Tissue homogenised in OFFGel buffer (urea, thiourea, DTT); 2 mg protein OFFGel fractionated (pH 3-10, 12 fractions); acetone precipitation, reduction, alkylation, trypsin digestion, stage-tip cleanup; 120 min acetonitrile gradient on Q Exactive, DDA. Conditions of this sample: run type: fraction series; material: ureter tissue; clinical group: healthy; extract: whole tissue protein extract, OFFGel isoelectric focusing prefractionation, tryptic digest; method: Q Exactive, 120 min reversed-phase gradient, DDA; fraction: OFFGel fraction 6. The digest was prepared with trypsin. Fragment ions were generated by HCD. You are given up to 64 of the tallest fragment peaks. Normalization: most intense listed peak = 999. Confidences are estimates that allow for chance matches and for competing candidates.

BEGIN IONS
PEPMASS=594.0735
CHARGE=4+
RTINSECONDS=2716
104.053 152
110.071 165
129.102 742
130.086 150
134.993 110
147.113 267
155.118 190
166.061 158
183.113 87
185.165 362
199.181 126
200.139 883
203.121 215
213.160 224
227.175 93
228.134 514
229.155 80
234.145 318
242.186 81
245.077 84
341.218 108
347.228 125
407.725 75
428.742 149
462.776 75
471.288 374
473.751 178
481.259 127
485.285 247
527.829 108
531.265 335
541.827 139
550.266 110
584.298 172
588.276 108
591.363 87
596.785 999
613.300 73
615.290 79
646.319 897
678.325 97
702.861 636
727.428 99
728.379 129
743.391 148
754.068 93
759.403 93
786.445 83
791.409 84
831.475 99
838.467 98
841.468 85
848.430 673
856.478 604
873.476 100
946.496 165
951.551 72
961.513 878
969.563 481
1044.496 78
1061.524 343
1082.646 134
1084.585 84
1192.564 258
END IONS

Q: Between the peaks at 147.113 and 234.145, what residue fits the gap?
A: A difference of 87.032 is observed; it matches serine (S), residue mass 87.032.

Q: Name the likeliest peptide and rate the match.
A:
* IKKLEDEILVMDDQNNKLSK 99%

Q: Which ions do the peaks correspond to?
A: {"147.113": "y1", "234.145": "y2", "347.228": "y3", "831.475": "y7", "946.496": "y8", "473.751": "y8++", "1061.524": "y9", "531.265": "y9++", "1192.564": "y10", "596.785": "y10++", "646.319": "y11++", "702.861": "y12++", "759.403": "y13++", "754.068": "y19+++", "242.186": "b2", "727.428": "b6", "856.478": "b7", "428.742": "b7++", "969.563": "b8", "485.285": "b8++", "1082.646": "b9", "541.827": "b9++", "591.363": "b10++", "129.102": "y1-H2O", "130.086": "y1-NH3", "407.725": "y7-NH3++", "1044.496": "y9-NH3", "588.276": "y10-NH3++", "838.467": "b7-H2O", "951.551": "b8-H2O", "185.165": "int LV-CO", "199.181": "int IL-CO", "213.160": "int LV", "227.175": "int IL", "245.077": "int ED", "104.053": "Imm-M"}

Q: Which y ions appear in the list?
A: y1, y2, y3, y7, y8, y9, y10, y11, y12, y13 and y19.

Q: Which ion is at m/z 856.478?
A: Assignment for m/z 856.478: b7, i.e. the first 7 residues (IKKLEDE), charge 1+.

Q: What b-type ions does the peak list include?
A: b2, b6, b7, b8, b9 and b10.

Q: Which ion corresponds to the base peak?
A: m/z 596.785 is identified as y10++, representing the last 10 residues (MDDQNNKLSK), charge 2+.